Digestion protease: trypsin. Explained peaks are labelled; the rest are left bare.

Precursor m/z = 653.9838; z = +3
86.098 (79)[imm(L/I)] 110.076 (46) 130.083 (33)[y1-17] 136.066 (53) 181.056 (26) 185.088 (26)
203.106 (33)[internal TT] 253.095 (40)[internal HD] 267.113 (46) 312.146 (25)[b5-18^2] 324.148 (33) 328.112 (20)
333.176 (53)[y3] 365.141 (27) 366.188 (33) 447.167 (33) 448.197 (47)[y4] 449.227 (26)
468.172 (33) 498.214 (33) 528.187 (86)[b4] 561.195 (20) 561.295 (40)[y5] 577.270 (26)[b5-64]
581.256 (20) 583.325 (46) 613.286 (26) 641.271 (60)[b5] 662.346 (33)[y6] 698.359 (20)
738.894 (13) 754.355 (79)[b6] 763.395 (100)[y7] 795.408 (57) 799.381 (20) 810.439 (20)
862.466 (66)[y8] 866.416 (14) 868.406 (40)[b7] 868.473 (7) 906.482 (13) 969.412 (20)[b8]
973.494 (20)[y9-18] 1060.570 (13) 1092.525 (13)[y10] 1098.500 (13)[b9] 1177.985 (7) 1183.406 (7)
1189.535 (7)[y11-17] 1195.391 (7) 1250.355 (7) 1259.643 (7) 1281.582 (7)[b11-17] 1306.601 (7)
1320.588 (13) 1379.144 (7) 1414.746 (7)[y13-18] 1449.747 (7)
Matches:
1. M(ox)QHDILNTEVTTIDGEK 99%
Elemental formula: C81H134N22O32S
Theoretical neutral mass: 1958.9255 Da
Mass error: +2.1 ppm
Intensity explained: 54%
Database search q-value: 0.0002
Observed mass: 1958.930 Da
Order not shown by the fragments: M1-D4, G15-K17